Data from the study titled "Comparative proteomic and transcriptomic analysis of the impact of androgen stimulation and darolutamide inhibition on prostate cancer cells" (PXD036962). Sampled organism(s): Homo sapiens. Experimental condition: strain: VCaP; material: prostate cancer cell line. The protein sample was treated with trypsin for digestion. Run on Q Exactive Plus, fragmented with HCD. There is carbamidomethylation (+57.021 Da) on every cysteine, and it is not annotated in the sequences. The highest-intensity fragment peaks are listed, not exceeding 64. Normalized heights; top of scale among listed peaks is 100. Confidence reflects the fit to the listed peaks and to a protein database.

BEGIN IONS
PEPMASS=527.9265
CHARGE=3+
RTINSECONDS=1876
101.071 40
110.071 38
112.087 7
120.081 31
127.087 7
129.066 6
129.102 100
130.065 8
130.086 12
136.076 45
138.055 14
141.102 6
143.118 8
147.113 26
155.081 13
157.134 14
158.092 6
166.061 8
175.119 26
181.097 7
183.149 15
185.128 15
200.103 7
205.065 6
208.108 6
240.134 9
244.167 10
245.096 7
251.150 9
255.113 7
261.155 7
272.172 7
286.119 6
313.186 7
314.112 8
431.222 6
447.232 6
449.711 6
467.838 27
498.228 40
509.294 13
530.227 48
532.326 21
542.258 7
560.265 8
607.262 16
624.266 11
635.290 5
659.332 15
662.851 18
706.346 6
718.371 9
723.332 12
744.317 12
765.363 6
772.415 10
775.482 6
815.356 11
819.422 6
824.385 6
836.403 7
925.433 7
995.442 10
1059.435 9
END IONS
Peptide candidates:
* LAQPLPM(ox)AHCANSR, 99%
Modifications: oxidation on M7
Monoisotopic mass: 1580.7552 Da
Bonds covered: 8 of 13
Species: Homo sapiens
Peak annotations:
y9++	530.227
imm(Q)	101.071
y9-CH4SO++	498.228
imm(H)	110.071
y1	175.119
y5	607.262
b2	185.128
a2	157.134
y6	744.317
y7	815.356
y9-CH4SO	995.442
y9	1059.435
imm(R-NH3)	112.087
b3	313.186
y1-NH3	158.092
y4	447.232
y11++	635.290